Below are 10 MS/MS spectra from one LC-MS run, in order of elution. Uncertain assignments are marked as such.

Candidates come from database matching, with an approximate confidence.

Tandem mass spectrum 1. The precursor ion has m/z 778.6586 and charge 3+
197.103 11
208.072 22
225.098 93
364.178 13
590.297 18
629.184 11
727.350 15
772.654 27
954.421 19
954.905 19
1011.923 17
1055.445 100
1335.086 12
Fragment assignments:
a2 197.10
b2 225.10
y7^2 364.18
y6 590.30
y7 727.35
precursor-18^3 772.65
y19^2 954.42
y20^2 1011.92
y21^2 1055.45
Candidate: SHSDASVGSHSSTESEHGSSSPR with a sodium ion in place of a proton (+21.982 Da); the site is not settled
Confidence in the match: possible, 40%

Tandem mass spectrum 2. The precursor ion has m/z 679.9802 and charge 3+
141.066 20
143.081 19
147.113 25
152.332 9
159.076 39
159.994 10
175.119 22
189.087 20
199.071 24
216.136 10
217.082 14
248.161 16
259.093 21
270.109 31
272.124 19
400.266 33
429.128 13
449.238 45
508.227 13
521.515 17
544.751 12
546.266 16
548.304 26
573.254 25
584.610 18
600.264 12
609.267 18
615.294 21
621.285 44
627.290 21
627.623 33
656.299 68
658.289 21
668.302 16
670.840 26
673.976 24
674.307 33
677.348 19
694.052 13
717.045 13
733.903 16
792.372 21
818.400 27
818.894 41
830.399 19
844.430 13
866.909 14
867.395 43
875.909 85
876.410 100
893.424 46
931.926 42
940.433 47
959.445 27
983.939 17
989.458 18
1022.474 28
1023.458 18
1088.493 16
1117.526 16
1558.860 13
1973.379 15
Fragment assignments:
b2-18 141.07
y1 147.11
b2 159.08
int. SE-28 189.09
int. SE-18 199.07
int. SE 217.08
y2 248.16
b3-18 270.11
y4 449.24
y5 548.30
b10^2 573.25
y16^3 627.29
y16^3 13C 627.62
y17^3 656.30
precursor-18^3 673.98
precursor-17^3 674.31
y6 677.35
y7 792.37
y14^2 818.40
y14^2 13C 818.89
y15-18^2 866.91
y15-17^2 867.40
y15^2 875.91
y15^2 13C 876.41
y8 893.42
y16-17^2 931.93
y16^2 940.43
y17^2 983.94
y9 1022.47
Candidate: ASEN[Deamidated]NENKKETDEVSNTK
Confidence in the match: possible, 40%
Alternatives: ASENNEN[Deamidated]KKETDEVSNTK [unlikely, 30%]; ASENN[Deamidated]ENKKETDEVSNTK [unlikely, 25%]
The fragments leave the site open.

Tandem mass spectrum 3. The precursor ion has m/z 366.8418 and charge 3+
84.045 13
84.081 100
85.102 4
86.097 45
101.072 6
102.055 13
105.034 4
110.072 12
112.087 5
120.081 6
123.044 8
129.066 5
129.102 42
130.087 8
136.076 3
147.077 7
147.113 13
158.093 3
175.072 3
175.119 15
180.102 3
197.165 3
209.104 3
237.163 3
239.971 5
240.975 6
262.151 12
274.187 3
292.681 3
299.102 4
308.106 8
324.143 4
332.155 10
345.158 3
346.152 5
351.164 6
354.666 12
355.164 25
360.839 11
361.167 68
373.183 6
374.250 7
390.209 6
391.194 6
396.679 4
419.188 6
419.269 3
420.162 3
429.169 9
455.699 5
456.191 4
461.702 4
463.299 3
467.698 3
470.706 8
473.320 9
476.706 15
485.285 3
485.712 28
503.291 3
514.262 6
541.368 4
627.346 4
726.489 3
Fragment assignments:
Imm-E-18 84.05
Imm-K-17 84.08
Imm-L/I 86.10
Imm-E 102.06
Imm-R-17 112.09
y1-17 158.09
y1 175.12
y2 262.15
y5-18^2 299.10
y5^2 308.11
y8^3 324.14
b6-17^2 346.15
b6^2 354.67
precursor-18^3 360.84
precursor-17^3 361.17
y3-18 373.18
y3 391.19
b7^2 419.19
y7-18^2 420.16
y7^2 429.17
y8-18^2 476.71
y8^2 485.71
Candidate: KLLEGEESR, carrying a calcium ion in place of two protons (+37.947 Da) at an undetermined site
Confidence in the match: probable, 90%

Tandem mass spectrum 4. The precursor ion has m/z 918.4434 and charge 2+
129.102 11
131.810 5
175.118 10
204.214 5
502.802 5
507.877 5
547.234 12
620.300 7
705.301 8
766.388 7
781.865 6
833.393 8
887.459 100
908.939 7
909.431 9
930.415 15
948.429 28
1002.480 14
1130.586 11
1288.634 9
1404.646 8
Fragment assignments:
y1 175.12
b5 547.23
y6 620.30
b7 705.30
y15^2 766.39
b8 833.39
y9 887.46
precursor-18^2 908.94
precursor-17^2 909.43
b9-18 930.42
b9 948.43
y10 1002.48
y11 1130.59
y13 1288.63
Candidate: SSEKDSAKDPGISGEATR isolated at M+1
Confidence in the match: probable, 90%
Monoisotopic mass: 1833.8704 Da

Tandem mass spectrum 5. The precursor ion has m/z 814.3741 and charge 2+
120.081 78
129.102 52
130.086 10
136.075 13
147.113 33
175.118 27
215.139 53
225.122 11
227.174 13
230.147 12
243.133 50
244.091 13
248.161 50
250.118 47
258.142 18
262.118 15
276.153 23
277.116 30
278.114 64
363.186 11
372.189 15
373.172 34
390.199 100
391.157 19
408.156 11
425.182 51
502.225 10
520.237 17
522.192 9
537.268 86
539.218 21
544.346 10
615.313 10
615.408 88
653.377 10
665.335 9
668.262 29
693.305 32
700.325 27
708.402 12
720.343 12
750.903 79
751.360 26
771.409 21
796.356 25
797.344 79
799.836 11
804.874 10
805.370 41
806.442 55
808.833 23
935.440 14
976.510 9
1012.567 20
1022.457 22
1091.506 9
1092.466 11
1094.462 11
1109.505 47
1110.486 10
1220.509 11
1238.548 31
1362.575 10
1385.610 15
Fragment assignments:
Imm-F 120.08
y1-18 129.10
y1-17 130.09
y1 147.11
a2 215.14
b2-18 225.12
y2-18 230.15
b2 243.13
y2 248.16
y3 363.19
b3-18 372.19
b3 390.20
b6 693.31
y6 720.34
precursor-18^2 805.37
y8 935.44
y10-18 1091.51
y10-17 1092.47
y10 1109.51
y11 1238.55
b12-18 1362.58
y12 1385.61
Candidate: ELFESSTNNN[Deamidated]KDTK
Confidence in the match: possible, 45%
Alternatives: ELFESSTNN[Deamidated]NKDTK [possible, 40%]; ELFESSTN[Deamidated]NNKDTK [unlikely, 10%]
The fragments leave the site open.

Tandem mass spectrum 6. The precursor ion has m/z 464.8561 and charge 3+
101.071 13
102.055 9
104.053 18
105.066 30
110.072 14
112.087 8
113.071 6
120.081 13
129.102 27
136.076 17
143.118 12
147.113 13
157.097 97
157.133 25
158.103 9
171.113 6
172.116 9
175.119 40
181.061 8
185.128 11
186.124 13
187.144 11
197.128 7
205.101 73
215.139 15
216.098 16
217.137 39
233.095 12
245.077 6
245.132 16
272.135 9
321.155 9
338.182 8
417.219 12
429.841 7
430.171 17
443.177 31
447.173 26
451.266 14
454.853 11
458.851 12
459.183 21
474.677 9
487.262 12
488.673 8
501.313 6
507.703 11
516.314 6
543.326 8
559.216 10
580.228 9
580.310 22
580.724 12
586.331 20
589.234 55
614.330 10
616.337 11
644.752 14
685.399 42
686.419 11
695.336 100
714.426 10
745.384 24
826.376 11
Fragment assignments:
Imm-Q 101.07
Imm-E 102.06
Imm-M 104.05
Imm-R-17 112.09
Imm-Y 136.08
y1 175.12
b2 216.10
y2-17 272.14
y3 417.22
y7^2 443.18
precursor-18^3 458.85
precursor-17^3 459.18
y8^2 507.70
y9-18^2 580.23
y9-17^2 580.72
y9^2 589.23
y10-17^2 644.75
Candidate: SQYEVMAEQNR, carrying a calcium ion in place of two protons (+37.947 Da) at an undetermined site
Confidence in the match: probable, 90%

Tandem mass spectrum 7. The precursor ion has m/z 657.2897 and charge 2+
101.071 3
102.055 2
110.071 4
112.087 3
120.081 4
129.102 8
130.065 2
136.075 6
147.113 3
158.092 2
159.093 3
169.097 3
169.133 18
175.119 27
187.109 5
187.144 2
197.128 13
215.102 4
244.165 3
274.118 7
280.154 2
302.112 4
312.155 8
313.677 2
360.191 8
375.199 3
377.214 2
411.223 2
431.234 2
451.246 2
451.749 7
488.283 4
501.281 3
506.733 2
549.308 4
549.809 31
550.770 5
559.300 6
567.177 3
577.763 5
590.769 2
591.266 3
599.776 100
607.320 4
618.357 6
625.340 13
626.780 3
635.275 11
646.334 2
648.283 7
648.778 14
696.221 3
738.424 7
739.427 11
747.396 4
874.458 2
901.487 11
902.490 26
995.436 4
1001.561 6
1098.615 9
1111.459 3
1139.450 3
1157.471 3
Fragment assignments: no assignments
Candidate: no peptide assigned

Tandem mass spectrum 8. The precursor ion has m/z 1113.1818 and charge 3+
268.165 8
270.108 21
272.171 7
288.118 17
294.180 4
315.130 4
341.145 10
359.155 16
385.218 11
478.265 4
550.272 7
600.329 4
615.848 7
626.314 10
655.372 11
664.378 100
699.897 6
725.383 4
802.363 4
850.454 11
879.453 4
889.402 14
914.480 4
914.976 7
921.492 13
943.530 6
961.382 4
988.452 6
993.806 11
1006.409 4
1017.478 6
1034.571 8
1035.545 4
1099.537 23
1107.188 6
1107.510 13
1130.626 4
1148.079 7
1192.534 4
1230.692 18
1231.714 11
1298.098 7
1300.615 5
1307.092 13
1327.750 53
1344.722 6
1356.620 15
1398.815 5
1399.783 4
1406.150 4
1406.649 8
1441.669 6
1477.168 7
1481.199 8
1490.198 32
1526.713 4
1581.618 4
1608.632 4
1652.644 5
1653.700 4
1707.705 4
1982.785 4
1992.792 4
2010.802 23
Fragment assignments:
int. PAV 268.17
b3-18 270.11
b3 288.12
int. PPV 294.18
b4-18 341.15
b4 359.16
y3 385.22
y11^2 615.85
b7 626.31
y12-18^2 655.37
y12^2 664.38
y13^2 699.90
b8 725.38
y7 850.45
y16^2 879.45
y8 921.49
y28^3 1017.48
y9 1034.57
precursor-18^3 1107.19
precursor-17^3 1107.51
y11 1230.69
y23^2 1307.09
y12 1327.75
y24^2 1356.62
y25^2 1406.15
y25^2 13C 1406.65
y26^2 1441.67
b28^2 1477.17
y27-18^2 1481.20
y27^2 1490.20
a19 1982.79
b19-18 1992.79
b19 2010.80
Candidate: GTEAPAVVTEEEDDDEETAPPVIAPRPDHTK + a sodium ion in place of a proton (+21.982 Da) (site open)
Confidence in the match: possible, 40%

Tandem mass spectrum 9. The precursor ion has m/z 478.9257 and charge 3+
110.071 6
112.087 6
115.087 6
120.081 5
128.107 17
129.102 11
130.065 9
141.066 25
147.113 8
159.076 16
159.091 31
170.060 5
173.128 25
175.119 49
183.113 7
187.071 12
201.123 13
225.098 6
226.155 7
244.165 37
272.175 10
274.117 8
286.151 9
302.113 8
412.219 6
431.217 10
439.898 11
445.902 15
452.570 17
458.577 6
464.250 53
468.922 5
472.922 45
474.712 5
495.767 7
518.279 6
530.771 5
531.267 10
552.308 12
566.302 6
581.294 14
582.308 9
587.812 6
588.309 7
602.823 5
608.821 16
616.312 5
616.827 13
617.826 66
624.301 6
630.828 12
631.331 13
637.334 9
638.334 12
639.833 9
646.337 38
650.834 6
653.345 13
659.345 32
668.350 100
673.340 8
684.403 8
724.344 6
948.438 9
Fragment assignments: no assignments
Candidate: no peptide assigned

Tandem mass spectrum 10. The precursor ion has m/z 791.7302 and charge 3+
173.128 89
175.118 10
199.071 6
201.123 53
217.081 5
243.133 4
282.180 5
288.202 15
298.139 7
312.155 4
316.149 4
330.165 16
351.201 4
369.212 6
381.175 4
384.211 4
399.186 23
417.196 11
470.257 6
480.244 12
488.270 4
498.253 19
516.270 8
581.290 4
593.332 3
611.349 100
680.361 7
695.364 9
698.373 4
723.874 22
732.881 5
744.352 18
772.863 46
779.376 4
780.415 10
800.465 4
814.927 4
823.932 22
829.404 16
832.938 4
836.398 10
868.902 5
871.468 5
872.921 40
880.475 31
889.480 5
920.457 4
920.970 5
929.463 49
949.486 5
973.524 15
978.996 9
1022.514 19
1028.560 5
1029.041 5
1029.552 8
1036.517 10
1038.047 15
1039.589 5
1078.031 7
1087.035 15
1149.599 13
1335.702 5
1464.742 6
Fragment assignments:
a2 173.13
y1 175.12
int. ES-18 199.07
b2 201.12
int. ES 217.08
int. LE 243.13
y2 288.20
int. ESV-18 298.14
b3-18 312.16
int. ESV 316.15
b3 330.17
b4-18 399.19
b4 417.20
a5 488.27
b5-18 498.25
b5 516.27
y5 611.35
y14-98^2 695.36
b7-18 698.37
y15-98^2 723.87
y14^2 744.35
y15^2 772.86
y16-98^2 780.42
y17-98^2 823.93
y16^2 829.40
b18-98^2 832.94
y17^2 872.92
y18-98^2 880.48
y18-18^2 920.46
y18^2 929.46
y20-98^2 973.52
y19^2 979.00
y20^2 1022.51
y21-98^2 1038.05
y21-18^2 1078.03
y21^2 1087.04
Candidate: SLESVLSLGPRPTGGGSS[Phospho]PPEIR
Confidence in the match: probable, 90%
Alternatives: SLESVLSLGPRPTGGGS[Phospho]SPPEIR [unlikely, 5%]
The fragments leave the site open.
Monoisotopic mass: 2372.1737 Da

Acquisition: Organisms in this study: Homo sapiens and Mus musculus. Cleaved with trypsin. Mass spectrometer: Q Exactive.